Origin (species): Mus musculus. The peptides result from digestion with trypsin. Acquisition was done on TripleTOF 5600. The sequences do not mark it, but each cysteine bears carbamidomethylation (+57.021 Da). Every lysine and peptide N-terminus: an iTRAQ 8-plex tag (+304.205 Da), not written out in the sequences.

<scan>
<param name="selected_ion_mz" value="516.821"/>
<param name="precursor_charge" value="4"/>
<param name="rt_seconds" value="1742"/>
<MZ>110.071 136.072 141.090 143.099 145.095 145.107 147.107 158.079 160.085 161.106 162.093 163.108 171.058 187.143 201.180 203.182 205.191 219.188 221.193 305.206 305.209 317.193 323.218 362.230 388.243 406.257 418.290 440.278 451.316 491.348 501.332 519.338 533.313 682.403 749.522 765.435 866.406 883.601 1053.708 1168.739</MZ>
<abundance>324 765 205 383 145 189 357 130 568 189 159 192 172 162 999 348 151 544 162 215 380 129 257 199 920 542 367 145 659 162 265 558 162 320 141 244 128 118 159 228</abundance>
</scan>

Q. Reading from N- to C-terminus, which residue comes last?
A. It is lysine (K).

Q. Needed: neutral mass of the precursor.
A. Neutral mass: 2063.255 Da; formula: (m/z − 1.00728) × 4.

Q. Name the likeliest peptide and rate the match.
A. TIYTIDGLKK
Confidence in the match: almost certain, 99%

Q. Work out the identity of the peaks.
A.
136.07 → immonium Y
451.32 → y1
519.34 → b2
406.26 → b1
305.21 → cleaved tag
682.40 → b3
501.33 → b2-18
765.44 → b4-18
1168.74 → y5
491.35 → a2
1053.71 → y4
883.60 → y2